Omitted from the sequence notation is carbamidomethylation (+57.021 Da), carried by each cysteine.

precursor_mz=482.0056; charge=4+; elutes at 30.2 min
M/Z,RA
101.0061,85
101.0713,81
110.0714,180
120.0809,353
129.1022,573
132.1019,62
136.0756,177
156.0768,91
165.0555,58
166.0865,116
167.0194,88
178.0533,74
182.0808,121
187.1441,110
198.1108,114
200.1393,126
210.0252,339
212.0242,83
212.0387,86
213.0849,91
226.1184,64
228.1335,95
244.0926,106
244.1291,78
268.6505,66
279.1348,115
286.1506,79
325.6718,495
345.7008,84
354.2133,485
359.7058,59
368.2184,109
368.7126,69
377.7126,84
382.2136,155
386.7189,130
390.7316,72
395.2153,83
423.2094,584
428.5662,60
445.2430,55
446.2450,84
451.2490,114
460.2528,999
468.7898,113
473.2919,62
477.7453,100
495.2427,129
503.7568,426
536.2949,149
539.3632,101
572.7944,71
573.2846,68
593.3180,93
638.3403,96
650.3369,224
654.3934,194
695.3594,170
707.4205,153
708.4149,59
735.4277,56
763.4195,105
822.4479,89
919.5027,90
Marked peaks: y7++ 460.2528; b3+ 423.2094; b5++ 325.6718; y5++ 354.2133; b8++ 503.7568; immonium F 120.0809; b5+ 650.3369; immonium H 110.0714; y11++ 695.3594; b6++ 382.2136; y5+ 707.4205; b4+ 536.2949; b8-NH3++ 495.2427; internal-LN-CO 200.1393; y1+ 166.0865; y7-H2O++ 451.2490; internal-QD 244.0926; b6+ 763.4195; precursor-NH3++++ 477.7453; y10++ 638.3403; internal-LN 228.1335; internal-DP 213.0849; y7+ 919.5027; y6+ 822.4479; y5-NH3++ 345.7008; b7++ 446.2450; a3+ 395.2153; immonium Q 101.0713; b2+ 286.1506; internal-DK 244.1291; y9-H2O++ 572.7944; y9-NH3++ 573.2846; b4++ 268.6505; a6+ 735.4277
Candidate sequences:
1. REHLNIQDPDKRKEF	0.99
Formula: C83H133N27O26
Calculated monoisotopic mass: 1923.9915 Da
Share of listed intensity explained: 65%
Cleavages seen: 10 of 14
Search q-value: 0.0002
Measured neutral mass: 1923.993 Da

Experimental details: In terms of species, the sample is from Homo sapiens. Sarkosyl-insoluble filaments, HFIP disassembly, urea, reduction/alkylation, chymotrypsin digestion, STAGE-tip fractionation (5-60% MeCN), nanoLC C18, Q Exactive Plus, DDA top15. Cleaved with chymotrypsin. Acquisition: HCD on Q Exactive Plus.